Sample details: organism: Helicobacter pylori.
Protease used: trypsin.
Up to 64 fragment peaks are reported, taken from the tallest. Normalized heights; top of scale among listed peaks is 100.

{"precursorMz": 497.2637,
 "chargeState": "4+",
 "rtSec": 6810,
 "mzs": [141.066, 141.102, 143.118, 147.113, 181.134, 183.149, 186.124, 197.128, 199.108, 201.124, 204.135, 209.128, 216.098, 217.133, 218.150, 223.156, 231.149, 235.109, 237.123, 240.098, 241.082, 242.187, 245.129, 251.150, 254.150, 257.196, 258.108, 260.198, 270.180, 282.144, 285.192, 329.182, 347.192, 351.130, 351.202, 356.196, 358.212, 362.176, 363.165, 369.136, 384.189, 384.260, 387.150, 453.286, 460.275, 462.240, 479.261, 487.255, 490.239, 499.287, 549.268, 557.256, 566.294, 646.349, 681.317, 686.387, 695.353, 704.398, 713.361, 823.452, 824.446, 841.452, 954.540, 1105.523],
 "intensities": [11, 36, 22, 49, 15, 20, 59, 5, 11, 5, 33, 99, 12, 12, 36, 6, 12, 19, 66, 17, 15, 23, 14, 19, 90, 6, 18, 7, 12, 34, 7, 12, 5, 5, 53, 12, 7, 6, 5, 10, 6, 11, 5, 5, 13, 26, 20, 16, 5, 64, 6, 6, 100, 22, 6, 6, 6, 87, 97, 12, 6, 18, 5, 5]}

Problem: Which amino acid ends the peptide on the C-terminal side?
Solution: Residue: lysine (K).

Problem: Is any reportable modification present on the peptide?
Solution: Yes - carbamidomethylation on the N-terminus.

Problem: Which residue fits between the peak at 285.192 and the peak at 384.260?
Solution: The step is 99.068; valine (V) has residue mass 99.068 and matches it.

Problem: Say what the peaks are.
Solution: y1 +K at 147.113; y2 +A at 218.150; y3 +E at 347.192; y4 +L at 460.275; y6 +PF at 704.398; y7 +H at 841.452; y8 +L at 954.540; b1 +[Carbamidomethyl]-K at 186.124; b2 +V at 285.192; b3 +V at 384.260; b4 +D at 499.287; y2-NH3 at 201.124; y3-H2O at 329.182; y6-H2O at 686.387; y7-H2O at 823.452; a2 at 257.196; int PFL at 358.212; int EEQ at 387.150; int PFLE at 487.255

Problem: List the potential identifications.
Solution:
  [Carbamidomethyl]-KVVDFEEQLHPFLEAK [85%]

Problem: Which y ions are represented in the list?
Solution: y1, y2, y3, y4, y6, y7 and y8.

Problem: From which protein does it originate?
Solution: ATP synthase subunit alpha (atpA, P55987, Helicobacter pylori), residues 453 to 468.

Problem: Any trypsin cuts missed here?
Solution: Total missed: 1 (after K1).